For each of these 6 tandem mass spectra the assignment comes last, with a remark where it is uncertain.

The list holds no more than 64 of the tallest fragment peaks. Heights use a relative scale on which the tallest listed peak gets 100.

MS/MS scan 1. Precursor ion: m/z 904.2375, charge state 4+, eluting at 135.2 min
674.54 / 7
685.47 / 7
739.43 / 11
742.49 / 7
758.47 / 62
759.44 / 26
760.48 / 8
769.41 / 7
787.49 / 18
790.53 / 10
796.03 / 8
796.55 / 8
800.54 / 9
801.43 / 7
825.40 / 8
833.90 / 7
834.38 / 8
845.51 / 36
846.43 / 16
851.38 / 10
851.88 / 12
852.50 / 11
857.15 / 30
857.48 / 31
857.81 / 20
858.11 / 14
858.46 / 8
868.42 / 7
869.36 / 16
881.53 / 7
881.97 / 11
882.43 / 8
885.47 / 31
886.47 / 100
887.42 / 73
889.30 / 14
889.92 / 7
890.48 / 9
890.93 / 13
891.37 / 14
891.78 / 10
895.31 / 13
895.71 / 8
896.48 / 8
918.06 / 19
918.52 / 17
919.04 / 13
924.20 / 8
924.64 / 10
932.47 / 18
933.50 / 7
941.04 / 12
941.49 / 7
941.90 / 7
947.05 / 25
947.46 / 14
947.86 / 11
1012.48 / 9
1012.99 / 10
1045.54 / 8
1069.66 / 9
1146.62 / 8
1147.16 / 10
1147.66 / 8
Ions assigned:
ion	m/z
y7	758.47
y8	845.51
y9	932.47
y10	1045.54
y18++	1146.62
b15++	833.90
b20+++	857.48
y7 M+1	759.44
y8 M+1	846.43
y9 M+1	933.50
Top hit: IITHPNFNGNTLDNDIMLIK(itraq8)LSSPATLNSR
Estimated confidence: probable, 90%
Next best: nothing close
Calculated mass: 3612.9241 Da
Protein match: Trypsin (P00761)

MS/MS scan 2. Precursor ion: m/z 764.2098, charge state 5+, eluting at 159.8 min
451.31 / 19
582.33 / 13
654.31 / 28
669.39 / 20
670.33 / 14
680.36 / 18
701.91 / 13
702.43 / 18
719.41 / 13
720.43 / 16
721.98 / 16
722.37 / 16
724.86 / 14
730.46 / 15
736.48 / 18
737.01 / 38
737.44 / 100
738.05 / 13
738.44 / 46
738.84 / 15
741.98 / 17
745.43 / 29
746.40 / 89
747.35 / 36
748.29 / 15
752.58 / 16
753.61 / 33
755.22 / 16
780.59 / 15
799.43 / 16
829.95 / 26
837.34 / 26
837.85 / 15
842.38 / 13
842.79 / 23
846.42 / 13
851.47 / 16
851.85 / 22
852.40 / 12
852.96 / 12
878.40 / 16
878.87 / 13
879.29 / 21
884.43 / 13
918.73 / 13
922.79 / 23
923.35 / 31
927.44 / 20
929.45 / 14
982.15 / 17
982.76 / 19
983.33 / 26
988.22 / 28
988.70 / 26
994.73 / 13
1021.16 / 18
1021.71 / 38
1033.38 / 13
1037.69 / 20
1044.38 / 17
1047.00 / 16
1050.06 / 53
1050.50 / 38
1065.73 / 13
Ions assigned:
ion	m/z
y1	451.31
y3	680.36
y4	737.44
y7	1050.50
y11++	753.61
y22+++	1050.06
b2	582.33
b3	669.39
b5	929.45
y4-H2O	719.41
Top hit: (itraq8)-NYSPYYNTIDDLK(itraq8)DQIVDLTVGN(deam)NK(itraq8) via the M+1 peak
Estimated confidence: outside chance, 35%
Next best: nothing close

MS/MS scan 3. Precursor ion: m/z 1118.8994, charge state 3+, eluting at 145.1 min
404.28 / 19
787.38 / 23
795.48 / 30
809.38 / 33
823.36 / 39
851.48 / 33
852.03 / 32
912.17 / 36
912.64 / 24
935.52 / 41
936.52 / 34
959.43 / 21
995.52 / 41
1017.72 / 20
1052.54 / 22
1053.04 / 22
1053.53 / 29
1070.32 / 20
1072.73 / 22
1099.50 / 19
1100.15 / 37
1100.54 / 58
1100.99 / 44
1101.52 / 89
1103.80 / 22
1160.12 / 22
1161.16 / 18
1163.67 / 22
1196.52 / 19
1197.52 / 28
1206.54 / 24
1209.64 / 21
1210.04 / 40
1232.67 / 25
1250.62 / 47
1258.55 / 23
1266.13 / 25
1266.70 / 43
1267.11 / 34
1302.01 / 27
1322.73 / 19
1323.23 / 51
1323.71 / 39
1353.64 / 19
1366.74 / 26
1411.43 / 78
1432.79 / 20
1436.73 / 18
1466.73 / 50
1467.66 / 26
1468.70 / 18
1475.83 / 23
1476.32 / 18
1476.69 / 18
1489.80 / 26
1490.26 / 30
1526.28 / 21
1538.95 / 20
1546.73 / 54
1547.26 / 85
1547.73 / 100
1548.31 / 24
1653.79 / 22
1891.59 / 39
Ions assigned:
ion	m/z
y8	935.52
y11	1250.62
y13	1466.73
y17++	959.43
y26++	1475.83
b1	404.28
b4	795.48
b6	995.52
b9	1323.71
b10	1436.73
b12++	851.48
b16++	1053.04
b19++	1210.04
b20++	1266.70
b21++	1323.23
b22++	1366.74
b24++	1489.80
b25++	1547.26
y11-H2O	1232.67
y21+++ or b11++	787.38
y13 M+1	1467.66
Top hit: (itraq8)-VLYDAEISQIHQSVTDTN(deam)VILSMDNSR via the M+1 peak
Estimated confidence: favoured, 65%
Next best: (itraq8)-VLYDAEISQIHQ(deam)SVTDTNVILSMDN(deam)SR [outside chance, 20%]
Protein match: Keratin, type II cytoskeletal 2 epidermal (KRT2, P35908)

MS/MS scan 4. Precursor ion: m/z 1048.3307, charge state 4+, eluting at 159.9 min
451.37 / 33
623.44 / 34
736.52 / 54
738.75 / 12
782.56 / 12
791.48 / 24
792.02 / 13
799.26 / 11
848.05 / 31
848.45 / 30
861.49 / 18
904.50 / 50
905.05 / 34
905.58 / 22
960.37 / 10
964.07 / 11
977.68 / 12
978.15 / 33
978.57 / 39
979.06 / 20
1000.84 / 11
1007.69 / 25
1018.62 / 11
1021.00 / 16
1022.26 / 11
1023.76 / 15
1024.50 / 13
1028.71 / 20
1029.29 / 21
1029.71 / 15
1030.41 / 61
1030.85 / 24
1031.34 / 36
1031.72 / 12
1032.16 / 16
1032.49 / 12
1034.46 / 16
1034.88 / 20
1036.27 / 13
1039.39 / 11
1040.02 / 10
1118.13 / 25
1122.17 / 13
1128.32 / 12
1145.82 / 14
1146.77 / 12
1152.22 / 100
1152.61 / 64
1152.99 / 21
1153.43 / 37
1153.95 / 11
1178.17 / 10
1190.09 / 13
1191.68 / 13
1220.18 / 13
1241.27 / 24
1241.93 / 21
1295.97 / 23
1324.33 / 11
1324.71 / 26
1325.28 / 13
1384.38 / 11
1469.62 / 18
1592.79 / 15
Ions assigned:
ion	m/z
y1	451.37
y3	623.44
y4	736.52
y7	1007.69
y19++	1118.13
b6	861.49
b13++	791.48
b14++	848.05
b16++	978.15
b21++	1220.18
b15++ or y15++	904.50
y20++ or b20++	1191.68
Top hit: (itraq8)-GITSVVPSHQATVLLFEPSNGTLLAVMDGN(deam)VITAK(itraq8) via the M+1 peak
Estimated confidence: outside chance, 20%
Next best: (itraq8)-GITSVVPSHQ(deam)ATVLLFEPSNGTLLAVMDGN(deam)VITAK(itraq8) [outside chance, 15%]; (itraq8)-GITSVVPSHQATVLLFEPSN(deam)GTLLAVMDGNVITAK(itraq8) via the M+1 peak [outside chance, 5%]; (itraq8)-GITSVVPSHQATVLLFEPSN(deam)GTLLAVMDGN(deam)VITAK(itraq8) [outside chance, 5%]

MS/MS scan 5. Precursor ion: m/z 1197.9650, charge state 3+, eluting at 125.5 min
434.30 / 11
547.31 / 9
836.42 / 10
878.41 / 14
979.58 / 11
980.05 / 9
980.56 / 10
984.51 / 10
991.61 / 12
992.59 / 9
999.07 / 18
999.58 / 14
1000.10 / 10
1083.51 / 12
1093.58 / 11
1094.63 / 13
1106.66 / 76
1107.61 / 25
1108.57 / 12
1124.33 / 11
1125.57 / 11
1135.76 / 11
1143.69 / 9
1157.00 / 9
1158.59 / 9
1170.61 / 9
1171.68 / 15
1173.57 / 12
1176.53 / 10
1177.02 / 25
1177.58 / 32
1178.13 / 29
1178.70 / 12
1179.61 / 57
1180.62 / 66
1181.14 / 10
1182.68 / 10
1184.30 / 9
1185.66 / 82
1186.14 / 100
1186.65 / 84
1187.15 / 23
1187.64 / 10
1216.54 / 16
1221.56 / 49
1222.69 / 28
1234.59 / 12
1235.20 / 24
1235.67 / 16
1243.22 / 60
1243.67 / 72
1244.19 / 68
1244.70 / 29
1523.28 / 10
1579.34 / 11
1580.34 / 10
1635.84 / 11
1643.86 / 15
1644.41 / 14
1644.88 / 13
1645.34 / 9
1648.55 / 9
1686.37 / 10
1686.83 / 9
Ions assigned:
ion	m/z
y17++	1186.14
y18++	1243.22
y23++	1523.28
y24++	1579.34
b1	434.30
b2	547.31
b5	878.41
b6	991.61
b7	1106.66
b8	1221.56
b6 M+1	992.59
b7 M+1	1107.61
b8 M+1	1222.69
Top hit: (itraq8)-ELTTEIDN(deam)NIEQISSYK(itraq8)SEITELRR via the M+1 peak
Estimated confidence: favoured, 65%
Next best: (itraq8)-ELTTEIDN(deam)NIEQ(deam)ISSYK(itraq8)SEITELRR [outside chance, 15%]; (itraq8)-ELTTEIDN(deam)N(deam)IEQISSYK(itraq8)SEITELRR [outside chance, 10%]
Protein match: Keratin, type I cytoskeletal 10 (KRT10, P13645)

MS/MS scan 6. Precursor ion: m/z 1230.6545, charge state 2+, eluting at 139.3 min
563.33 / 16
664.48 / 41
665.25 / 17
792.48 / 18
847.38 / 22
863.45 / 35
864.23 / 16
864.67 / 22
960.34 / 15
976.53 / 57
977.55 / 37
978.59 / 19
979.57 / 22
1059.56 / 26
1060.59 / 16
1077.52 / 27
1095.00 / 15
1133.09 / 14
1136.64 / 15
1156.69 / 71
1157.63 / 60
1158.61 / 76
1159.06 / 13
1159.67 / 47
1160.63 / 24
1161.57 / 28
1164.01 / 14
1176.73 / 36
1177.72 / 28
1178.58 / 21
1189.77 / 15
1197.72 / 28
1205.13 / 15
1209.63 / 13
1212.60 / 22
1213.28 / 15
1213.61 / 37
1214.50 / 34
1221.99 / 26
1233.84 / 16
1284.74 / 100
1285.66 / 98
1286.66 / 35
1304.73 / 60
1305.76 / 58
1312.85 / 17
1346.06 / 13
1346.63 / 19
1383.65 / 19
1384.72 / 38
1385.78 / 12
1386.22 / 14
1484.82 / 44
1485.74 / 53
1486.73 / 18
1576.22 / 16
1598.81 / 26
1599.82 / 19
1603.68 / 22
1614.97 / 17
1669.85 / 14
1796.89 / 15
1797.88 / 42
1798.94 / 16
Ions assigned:
ion	m/z
y9	847.38
y11	1059.56
y12	1156.69
y14	1284.74
y16	1484.82
y19	1796.89
b3	664.48
b4	792.48
b5	863.45
b6	976.53
b7	1077.52
b8	1176.73
b9	1233.84
b10	1304.73
y13-H2O	1209.63
b8-H2O	1158.61
y15 or b11-H2O	1383.65
precursor-H2O++	1221.99
b6 M+1	977.55
y12 M+1	1157.63
b8 M+1	1177.72
y14 M+1	1285.66
b10 M+1	1305.76
Top hit: (itraq8)-IMDQAITVGAPVIGLN(deam)DSGGAR
Estimated confidence: favoured, 75%
Next best: nothing close

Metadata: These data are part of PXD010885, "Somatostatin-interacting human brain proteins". Sample: Homo sapiens. Sample conditions: material: brain frontal lobe extract; clinical group: non-dementia postmortem; extract: streptavidin affinity capture eluate with biotinylated somatostatin peptide baits; mixed baits: SST28, SST14, SST14Δ7–10 control. Enzyme used for proteolysis: trypsin. Spectra from Orbitrap Fusion ETD, fragmentation method CID. Fragments were measured at unit resolution, so match them within 0.5 m/z.